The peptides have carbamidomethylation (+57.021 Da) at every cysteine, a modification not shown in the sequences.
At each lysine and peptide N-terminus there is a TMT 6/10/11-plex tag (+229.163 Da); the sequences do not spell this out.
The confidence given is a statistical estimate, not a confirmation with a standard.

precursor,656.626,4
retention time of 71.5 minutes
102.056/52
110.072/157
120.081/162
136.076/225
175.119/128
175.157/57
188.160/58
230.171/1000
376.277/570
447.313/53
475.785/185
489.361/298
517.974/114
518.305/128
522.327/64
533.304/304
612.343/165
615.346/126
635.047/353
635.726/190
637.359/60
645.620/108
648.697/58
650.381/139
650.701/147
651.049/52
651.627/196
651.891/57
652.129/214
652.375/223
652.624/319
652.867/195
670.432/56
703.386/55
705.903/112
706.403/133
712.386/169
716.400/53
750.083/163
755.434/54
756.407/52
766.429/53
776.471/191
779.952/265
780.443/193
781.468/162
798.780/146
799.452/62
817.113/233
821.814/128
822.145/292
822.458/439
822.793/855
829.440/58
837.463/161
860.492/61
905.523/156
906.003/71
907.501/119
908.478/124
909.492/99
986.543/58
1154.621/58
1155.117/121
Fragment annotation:
  376.277 y1
  489.361 y2
  781.468 y4
  779.952 y8 2+
  837.463 y9 2+
  475.785 b4 2+
  533.304 b5 2+
  517.974 b7 3+
  986.543 b10 2+
  712.386 b11 3+
  750.083 b12 3+
  652.129 precursor-H2O 4+
  652.375 precursor-NH3 4+
  102.056 E immonium
  120.081 F immonium
  136.076 Y immonium
  230.171 tag ion
  518.305 b7 3+ iso1
  652.624 precursor-NH3 4+ iso1
Matches: {"FTKDDKEYQEYLK": "confident, 98%"}
Monoisotopic mass: 2622.4716 Da
Explained intensity: 43%
Backbone bonds with an ion: 7 of 12
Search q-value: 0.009
Protein: RNA guanine-N7 methyltransferase activating subunit (Ramac, Q9CQY2)
Location: 19-31
Organism: Mus musculus
Measured neutral mass: 2622.475 Da
Order taken from the database: F1-D4, K6-E7, Y8-Q9

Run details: Taxon: Mus musculus. Conditions of this sample: material: bone marrow myeloid progenitor cells (Lineage- Sca1- Kit+); genotypes mixed: control (Elp3 floxed) and Elp3-deficient (Elp3 floxed vav-iCre), 3 each. Protein cleavage by trypsin. The data come from Q Exactive.